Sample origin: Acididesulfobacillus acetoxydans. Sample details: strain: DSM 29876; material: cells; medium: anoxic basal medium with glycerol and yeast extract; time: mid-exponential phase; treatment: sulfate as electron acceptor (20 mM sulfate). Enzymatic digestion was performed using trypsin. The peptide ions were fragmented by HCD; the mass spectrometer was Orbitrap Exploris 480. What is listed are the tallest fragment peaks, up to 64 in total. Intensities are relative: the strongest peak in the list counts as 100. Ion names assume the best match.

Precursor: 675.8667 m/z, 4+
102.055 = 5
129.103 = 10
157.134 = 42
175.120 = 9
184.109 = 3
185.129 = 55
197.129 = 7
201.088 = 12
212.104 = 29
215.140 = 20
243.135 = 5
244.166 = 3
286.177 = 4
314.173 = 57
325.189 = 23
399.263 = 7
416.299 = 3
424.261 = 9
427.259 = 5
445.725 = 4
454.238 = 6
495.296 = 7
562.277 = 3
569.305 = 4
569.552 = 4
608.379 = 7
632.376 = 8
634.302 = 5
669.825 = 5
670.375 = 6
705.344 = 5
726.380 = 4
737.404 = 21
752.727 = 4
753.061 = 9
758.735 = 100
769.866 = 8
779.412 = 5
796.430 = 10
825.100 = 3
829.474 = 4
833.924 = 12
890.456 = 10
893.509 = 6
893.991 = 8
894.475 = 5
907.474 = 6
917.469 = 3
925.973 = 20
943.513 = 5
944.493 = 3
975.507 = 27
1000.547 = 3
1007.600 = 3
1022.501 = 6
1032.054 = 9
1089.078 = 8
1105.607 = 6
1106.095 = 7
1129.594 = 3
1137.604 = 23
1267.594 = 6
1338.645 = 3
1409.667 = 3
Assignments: 175.120 (y1) | 416.299 (y3) | 632.376 (y5) | 779.412 (y6) | 907.474 (y7) | 454.238 (y7++) | 1022.501 (y8) | 562.277 (y9++) | 1267.594 (y11) | 634.302 (y11++) | 1338.645 (y12) | 669.825 (y12++) | 1409.667 (y13) | 705.344 (y13++) | 769.866 (y14++) | 833.924 (y15++) | 890.456 (y16++) | 925.973 (y17++) | 975.507 (y18++) | 1032.054 (y19++) | 1089.078 (y20++) | 726.380 (y20+++) | 1137.604 (y21++) | 758.735 (y21+++) | 796.430 (y22+++) | 185.129 (b2) | 314.173 (b3) | 427.259 (b4) | 445.725 (y7-NH3++) | 917.469 (y17-NH3++) | 943.513 (y18-CH4SO++) | 157.134 (a2) | 286.177 (a3) | 399.263 (a4) | 184.109 (PN-CO internal) | 201.088 (AE internal) | 212.104 (PN internal) | 215.140 (EI-CO internal) | 243.135 (EI internal) | 325.189 (IPN internal) | 424.261 (PNIV internal) | 495.296 (PNIVA internal) | 608.379 (PNIVAL internal) | 102.055 (Imm-E)
Rank 1: LAEIPNIVALKEAAGSTDQM[+15.9949]SELKR
P(correct): 99%
Also possible: none found
PTMs: oxidation on M20
Formula: C115H198N32O40S
Theoretical neutral mass: 2699.4164 Da
Explained intensity: 84%
Bonds covered: 20 of 24
Source protein: 4-hydroxy-tetrahydrodipicolinate synthase (dapA, A0A8S0X6H2)
Protein's organism: Acididesulfobacillus acetoxydans
Stretches of unproven order: L1-A2, G15-S16, S21-E22, L23-K24